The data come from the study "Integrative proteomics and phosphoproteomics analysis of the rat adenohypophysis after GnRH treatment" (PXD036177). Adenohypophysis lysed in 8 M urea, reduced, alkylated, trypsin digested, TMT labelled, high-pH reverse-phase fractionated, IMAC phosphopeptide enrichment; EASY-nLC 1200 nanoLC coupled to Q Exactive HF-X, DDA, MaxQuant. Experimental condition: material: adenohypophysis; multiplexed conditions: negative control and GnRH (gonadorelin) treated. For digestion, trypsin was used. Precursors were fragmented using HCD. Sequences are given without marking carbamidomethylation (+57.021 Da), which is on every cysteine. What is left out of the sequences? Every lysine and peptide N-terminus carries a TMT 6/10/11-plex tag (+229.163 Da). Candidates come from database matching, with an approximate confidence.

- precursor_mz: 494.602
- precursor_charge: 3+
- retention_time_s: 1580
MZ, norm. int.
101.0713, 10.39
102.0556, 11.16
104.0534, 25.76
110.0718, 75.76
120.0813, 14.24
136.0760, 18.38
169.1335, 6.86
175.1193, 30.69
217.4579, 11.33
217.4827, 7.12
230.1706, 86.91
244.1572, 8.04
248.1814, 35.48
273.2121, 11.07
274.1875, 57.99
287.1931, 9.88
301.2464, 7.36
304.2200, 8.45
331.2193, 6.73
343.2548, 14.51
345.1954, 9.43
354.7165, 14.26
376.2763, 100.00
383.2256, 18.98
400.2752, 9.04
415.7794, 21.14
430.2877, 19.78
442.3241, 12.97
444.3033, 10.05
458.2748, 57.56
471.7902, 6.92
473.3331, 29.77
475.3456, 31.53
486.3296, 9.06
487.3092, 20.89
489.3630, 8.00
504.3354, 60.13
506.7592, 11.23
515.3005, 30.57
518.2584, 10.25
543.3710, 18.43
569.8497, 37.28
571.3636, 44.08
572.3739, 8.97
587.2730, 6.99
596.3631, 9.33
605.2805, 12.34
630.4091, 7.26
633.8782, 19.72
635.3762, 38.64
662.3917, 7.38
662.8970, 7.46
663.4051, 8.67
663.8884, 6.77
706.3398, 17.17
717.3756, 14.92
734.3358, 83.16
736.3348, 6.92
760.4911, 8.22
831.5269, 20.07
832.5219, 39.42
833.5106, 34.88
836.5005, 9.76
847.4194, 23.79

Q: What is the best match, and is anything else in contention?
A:
#1 ACGSEIMQK - confident, 99%

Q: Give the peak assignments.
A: 376.28: y1; 230.17: tag ion; 734.34: b5; 504.34: y2; 635.38: y3; 104.05: imm M; 847.42: b6; 487.31: y2-NH3; 706.34: a5; 102.06: imm E; 273.21: a1; 101.07: imm Q; 518.26: b3; 244.16: y2-NH3 2+